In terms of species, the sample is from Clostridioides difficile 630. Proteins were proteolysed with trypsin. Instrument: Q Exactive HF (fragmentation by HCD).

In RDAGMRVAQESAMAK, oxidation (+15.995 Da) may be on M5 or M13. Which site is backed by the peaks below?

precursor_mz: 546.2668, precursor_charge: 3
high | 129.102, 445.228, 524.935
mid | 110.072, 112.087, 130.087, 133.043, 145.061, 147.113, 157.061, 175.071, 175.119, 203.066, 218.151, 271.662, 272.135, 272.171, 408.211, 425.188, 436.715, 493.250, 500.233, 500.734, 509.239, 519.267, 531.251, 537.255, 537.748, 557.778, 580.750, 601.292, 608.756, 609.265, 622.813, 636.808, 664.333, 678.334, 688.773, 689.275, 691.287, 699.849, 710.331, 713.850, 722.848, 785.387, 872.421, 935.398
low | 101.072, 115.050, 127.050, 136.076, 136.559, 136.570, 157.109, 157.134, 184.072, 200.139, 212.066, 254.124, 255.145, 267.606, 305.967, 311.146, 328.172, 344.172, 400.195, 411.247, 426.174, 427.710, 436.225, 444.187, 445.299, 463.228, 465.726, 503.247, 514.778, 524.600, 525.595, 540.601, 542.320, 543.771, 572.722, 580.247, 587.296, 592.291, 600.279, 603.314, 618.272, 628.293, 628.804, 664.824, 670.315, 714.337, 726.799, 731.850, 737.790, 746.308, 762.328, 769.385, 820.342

b10++ at 557.778, b11++ at 601.292 and b12++ at 636.808 will fit M13 but will not fit M5. The location is M13: RDAGMRVAQESAM(ox)AK.

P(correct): 99%
Assignments: 101.072 (immonium Q), 112.087 (immonium R-NH3), 129.102 (y1-H2O), 130.087 (y1-NH3), 136.570 (b2++), 147.113 (y1), 200.139 (y2-H2O), 218.151 (y2), 254.124 (b2-H2O), 272.135 (b2), 344.172 (b6++), 400.195 (b4), 436.225 (y4), 493.250 (b9++), 524.935 (precursor-CH4SO+++), 540.601 (precursor-NH3+++), 557.778 (b10++), 592.291 (b11-H2O++), 601.292 (b11++), 628.293 (b12-NH3++), 636.808 (b12++), 670.315 (b6-NH3), 710.331 (b13++), 731.850 (y14-H2O++), 769.385 (b7-NH3)